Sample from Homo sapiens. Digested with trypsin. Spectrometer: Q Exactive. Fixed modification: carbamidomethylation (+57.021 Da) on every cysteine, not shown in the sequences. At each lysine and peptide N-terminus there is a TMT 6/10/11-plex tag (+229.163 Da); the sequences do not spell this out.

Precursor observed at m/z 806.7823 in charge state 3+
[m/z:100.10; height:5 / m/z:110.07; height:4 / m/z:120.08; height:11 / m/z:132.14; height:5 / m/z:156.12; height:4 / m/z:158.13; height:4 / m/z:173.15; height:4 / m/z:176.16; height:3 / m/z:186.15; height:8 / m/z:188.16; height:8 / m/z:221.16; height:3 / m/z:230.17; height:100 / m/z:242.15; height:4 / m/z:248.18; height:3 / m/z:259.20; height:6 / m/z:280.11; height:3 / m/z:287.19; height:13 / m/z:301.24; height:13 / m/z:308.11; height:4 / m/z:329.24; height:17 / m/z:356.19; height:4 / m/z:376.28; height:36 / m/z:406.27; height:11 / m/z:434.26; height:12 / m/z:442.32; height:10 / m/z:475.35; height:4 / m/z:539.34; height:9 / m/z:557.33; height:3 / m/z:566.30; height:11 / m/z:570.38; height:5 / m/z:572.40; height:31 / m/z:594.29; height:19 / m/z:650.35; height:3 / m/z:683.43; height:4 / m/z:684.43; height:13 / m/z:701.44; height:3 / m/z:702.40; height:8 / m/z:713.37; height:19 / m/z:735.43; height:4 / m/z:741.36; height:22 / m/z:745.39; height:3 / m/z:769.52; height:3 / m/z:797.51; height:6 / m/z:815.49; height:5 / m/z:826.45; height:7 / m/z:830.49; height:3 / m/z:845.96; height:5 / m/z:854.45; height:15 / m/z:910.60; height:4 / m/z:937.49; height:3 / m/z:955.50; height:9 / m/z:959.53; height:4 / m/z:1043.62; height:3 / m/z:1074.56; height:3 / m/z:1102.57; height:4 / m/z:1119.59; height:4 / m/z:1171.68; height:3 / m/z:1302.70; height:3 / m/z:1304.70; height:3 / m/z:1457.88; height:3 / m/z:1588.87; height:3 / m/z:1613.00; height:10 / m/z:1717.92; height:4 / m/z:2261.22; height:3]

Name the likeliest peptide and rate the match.
GFCFITFKEEEPVK
Posterior probability: 0.99

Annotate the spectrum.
[(376.28, "y1"), (475.35, "y2"), (572.40, "y3"), (701.44, "y4"), (830.49, "y5"), (959.53, "y6"), (287.19, "b1"), (434.26, "b2"), (594.29, "b3"), (741.36, "b4"), (854.45, "b5"), (955.50, "b6"), (1102.57, "b7"), (1588.87, "b9"), (1717.92, "b10"), (683.43, "y4-H2O"), (937.49, "b6-H2O"), (259.20, "a1"), (406.27, "a2"), (566.30, "a3"), (713.37, "a4"), (826.45, "a5"), (1074.56, "a7"), (280.11, "FC-CO internal"), (308.11, "FC internal"), (735.43, "TFKE internal"), (745.39, "KEEE internal"), (120.08, "F immonium"), (230.17, "whole tag")]

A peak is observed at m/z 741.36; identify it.
The signal at m/z 741.36 corresponds to b4, namely the first 4 residues (GFCF), charge 1+.